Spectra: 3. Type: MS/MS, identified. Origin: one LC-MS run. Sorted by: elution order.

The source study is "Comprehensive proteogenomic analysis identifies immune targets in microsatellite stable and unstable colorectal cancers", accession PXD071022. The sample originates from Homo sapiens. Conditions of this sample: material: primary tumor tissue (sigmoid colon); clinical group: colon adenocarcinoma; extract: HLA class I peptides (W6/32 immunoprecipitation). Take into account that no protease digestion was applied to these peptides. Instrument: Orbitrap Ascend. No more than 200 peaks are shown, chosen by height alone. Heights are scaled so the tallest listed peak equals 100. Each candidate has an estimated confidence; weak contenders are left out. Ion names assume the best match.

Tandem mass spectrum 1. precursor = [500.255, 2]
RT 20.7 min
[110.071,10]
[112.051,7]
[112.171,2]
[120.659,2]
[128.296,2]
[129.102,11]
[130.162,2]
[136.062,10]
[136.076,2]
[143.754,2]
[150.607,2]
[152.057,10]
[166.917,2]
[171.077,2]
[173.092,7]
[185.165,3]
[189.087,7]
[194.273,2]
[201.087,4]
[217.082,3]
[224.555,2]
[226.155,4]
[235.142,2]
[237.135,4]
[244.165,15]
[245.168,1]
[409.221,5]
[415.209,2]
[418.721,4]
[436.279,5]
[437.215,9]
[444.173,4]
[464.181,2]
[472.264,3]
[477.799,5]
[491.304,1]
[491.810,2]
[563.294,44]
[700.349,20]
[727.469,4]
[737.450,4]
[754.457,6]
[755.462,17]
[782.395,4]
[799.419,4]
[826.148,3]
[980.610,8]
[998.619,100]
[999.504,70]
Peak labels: 110.07 (imm H), 136.08 (imm Y), 173.09 (a2), 201.09 (b2), 409.22 (a4), 437.22 (b4), 563.29 (y5), 700.35 (y6), 782.40 (y7-NH3), 799.42 (y7), 999.50 (parent)
Proposed peptides:
#1 AEVHPAGRY (prob. 0.90)

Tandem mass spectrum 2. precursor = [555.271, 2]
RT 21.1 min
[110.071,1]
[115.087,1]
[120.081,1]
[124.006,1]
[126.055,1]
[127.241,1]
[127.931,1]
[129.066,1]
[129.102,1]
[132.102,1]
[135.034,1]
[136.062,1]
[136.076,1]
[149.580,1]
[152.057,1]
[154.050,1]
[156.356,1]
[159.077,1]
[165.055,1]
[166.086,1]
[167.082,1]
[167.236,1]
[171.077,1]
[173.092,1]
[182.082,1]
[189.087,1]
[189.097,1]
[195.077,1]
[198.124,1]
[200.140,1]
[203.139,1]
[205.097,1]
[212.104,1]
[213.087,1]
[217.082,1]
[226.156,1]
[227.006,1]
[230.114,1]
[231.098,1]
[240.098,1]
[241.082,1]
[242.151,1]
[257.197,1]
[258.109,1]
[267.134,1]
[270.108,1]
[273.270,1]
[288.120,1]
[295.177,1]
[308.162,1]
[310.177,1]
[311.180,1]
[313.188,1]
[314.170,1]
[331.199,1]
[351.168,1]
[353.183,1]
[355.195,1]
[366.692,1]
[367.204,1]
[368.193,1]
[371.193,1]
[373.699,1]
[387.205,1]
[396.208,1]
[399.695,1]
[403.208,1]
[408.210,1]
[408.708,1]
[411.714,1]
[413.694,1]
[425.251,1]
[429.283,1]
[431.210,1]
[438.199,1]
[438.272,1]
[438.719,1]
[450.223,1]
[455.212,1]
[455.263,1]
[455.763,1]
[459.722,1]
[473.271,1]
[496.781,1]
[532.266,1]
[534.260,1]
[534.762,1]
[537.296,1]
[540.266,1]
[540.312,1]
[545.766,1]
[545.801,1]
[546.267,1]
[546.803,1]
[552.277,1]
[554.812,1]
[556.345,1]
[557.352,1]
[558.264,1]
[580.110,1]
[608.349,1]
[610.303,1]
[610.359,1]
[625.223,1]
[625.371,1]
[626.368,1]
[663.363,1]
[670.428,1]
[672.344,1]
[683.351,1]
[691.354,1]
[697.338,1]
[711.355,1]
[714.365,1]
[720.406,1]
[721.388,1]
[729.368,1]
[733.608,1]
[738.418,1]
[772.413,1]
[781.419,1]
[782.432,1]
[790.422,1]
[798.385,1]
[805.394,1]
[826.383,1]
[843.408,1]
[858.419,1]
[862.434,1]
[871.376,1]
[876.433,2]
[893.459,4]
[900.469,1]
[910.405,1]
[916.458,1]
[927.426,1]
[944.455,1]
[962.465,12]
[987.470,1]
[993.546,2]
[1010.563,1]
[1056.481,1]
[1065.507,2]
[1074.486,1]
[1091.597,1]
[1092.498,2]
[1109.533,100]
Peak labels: 120.08 (imm F), 166.09 (y1), 189.09 (a2), 217.08 (b2), 267.13 (y2), 270.11 (b3-H2O), 288.12 (b3), 403.21 (y6-NH3++), 411.71 (y6++), 413.69 (b7-NH3++), 438.72 (y7-NH3++), 534.26 (y4-H2O), 546.27 (parent-H2O++), 552.28 (y4), 558.26 (b5), 691.35 (y5-NH3), 697.34 (b6-NH3), 714.37 (b6), 805.39 (y6-NH3), 826.38 (b7-NH3), 843.41 (b7), 876.43 (y7-NH3), 893.46 (y7), 916.46 (a8), 927.43 (b8-NH3), 944.46 (b8), 1109.53 (parent)
Proposed peptides:
#1 SEANRRETF (prob. 0.90)
Likely also present: QELQTAKKY/2 at m/z 554.80, with 182.08 (y1), 258.11 (b2), 310.18 (y2), 371.19 (b3), 438.27 (y3), 610.36 (y5), 738.42 (y6)

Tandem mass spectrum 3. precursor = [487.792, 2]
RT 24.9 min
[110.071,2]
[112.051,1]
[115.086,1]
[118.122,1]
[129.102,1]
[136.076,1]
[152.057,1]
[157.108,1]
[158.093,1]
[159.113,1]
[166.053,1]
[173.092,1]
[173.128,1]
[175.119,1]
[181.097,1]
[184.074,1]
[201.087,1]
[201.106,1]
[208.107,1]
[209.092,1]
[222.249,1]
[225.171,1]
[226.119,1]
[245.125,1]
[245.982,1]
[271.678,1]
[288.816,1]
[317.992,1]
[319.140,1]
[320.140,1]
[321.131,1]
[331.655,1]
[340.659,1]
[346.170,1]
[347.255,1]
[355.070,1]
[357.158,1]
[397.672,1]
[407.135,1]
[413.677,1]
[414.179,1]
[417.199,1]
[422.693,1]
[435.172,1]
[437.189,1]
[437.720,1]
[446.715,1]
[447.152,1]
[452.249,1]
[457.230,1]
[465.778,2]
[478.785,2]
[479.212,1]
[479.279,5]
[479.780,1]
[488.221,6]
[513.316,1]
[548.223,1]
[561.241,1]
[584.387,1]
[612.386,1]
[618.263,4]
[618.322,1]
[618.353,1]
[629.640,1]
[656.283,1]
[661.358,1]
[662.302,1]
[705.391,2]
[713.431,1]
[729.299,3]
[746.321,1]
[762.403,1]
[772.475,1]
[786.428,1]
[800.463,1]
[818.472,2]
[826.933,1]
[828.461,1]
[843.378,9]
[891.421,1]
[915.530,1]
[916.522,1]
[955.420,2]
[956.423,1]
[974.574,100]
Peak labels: 157.11 (y1-H2O), 158.09 (y1-NH3), 175.12 (y1), 245.13 (y2-NH3), 346.17 (y3-NH3), 478.79 (parent-H2O++), 479.28 (parent-NH3++), 479.78 (parent-NH3++ 13C), 513.32 (b5), 584.39 (a6), 612.39 (b6), 618.35 (y6), 705.39 (y7), 713.43 (b7), 800.46 (b8), 818.47 (y8), 974.57 (parent)
Proposed peptides:
#1 RLSGVVTSR (prob. 0.90)
Likely also present: MPQGGGQHY/2 at m/z 487.71, with 319.14 (y2), 357.16 (b3), 414.18 (b4), 561.24 (y5), 618.26 (y6), 656.28 (b7), 746.32 (y7), 843.38 (y8)